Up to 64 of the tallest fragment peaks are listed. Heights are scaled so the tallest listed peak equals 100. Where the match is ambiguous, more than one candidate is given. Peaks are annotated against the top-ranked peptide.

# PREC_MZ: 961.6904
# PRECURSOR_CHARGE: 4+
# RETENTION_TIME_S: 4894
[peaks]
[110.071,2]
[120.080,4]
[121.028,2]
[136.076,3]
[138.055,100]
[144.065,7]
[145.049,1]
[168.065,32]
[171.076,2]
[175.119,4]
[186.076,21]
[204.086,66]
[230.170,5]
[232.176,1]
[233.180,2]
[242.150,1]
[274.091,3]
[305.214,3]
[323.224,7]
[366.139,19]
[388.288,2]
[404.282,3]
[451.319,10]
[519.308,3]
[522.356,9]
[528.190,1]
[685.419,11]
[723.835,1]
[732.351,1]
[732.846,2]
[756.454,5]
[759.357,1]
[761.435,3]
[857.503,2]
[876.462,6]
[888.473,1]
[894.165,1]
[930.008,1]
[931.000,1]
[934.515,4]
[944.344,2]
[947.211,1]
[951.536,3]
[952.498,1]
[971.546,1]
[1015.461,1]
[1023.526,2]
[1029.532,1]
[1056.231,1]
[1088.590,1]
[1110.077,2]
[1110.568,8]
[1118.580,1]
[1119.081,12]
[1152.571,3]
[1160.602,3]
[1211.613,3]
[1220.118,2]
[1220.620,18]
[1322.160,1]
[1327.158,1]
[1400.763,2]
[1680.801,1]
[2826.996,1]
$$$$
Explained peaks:
  451.319 y1
  522.356 y2
  685.419 y3
  756.454 y4
  857.503 y5
  971.546 y6
  404.282 b1
  519.308 b2
  761.435 b4
  876.462 b5
  1023.526 b6
  1152.571 b7
  138.055 HexNAc fragment oxonium
  144.065 HexNAc fragment oxonium
  168.065 HexNAc-2H2O oxonium
  186.076 HexNAc-H2O oxonium
  204.086 HexNAc oxonium
  366.139 HexHexNAc oxonium
  528.190 Hex2HexNAc oxonium
  1119.081 Y0++
  1220.620 Y1++
  1322.160 Y2++
  120.080 imm. F
  136.076 imm. Y
  305.214 tag ion
Possible sequences:
  [TMTpro]-VDLEDFENNTAYAK[TMTpro] plus an N-glycan near 1607 Da; its composition is open [90%]

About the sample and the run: This sample is of Homo sapiens origin. Enzyme used for proteolysis: trypsin. Instrument: Orbitrap Exploris 480, HCD.